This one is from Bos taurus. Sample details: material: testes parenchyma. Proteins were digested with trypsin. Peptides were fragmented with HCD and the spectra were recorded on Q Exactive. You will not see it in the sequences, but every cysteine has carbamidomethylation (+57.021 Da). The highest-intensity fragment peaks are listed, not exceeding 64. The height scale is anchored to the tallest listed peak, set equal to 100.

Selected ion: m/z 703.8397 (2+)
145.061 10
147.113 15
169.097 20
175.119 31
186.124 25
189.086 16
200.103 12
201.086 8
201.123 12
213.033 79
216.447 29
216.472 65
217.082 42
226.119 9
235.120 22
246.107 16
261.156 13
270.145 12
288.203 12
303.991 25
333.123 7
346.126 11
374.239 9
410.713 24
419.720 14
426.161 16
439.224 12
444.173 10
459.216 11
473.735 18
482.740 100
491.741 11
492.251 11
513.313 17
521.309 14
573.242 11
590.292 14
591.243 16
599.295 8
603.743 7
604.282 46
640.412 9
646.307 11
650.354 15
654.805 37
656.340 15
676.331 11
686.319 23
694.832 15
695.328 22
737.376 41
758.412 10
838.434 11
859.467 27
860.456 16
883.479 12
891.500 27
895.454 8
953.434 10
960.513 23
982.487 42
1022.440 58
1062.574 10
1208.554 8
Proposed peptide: SEETTTDQNIIR 99%
Modifications: none | Mass error: -2.6 ppm | Bonds covered: 7 of 11 | Order not fixed by the main ion series: S1-E2, D7-I10
Explained peaks: 217.082 [b2], 175.119 [y1], 859.467 [y7], 960.513 [y8], 695.328 [p-NH3^2], 189.086 [a2], 694.832 [p-H2O^2], 288.203 [y2], 346.126 [b3], 758.412 [y6]